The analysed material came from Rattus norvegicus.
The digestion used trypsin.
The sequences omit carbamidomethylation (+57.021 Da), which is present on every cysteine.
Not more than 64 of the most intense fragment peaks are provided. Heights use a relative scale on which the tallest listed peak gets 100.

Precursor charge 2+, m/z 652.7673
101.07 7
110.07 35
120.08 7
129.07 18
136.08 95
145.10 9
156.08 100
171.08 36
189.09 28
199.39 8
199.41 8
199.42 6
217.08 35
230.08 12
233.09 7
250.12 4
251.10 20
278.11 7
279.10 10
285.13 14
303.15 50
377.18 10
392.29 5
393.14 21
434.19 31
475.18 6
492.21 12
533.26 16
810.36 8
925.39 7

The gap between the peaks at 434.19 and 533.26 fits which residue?
The residue mass of valine (V) is 99.07, which matches the gap of 99.07.

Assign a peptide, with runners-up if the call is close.
TDYDNYVMFH
Reliability: confident

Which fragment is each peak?
imm H 110.07, imm F 120.08, imm Y 136.08, y1 156.08, a2 189.09, b2 217.08, internal DN 230.08, internal NY-CO 250.12, internal DY-CO 251.10, internal NY 278.11, internal DY 279.10, y2-H2O 285.13, y2 303.15, internal NYV 377.18, internal YDN 393.14, y3 434.19, internal DNYV 492.21, y4 533.26, y6 810.36, y7 925.39

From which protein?
Alpha-2u globulin (Obp3, Q63213), residues 114 to 123 (shared; other genes: 1).

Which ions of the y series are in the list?
y1, y2, y3, y4, y6 and y7.

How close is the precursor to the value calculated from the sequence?
The deviation from the calculated m/z of 652.7662 is +1.6 ppm.

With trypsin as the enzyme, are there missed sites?
None present.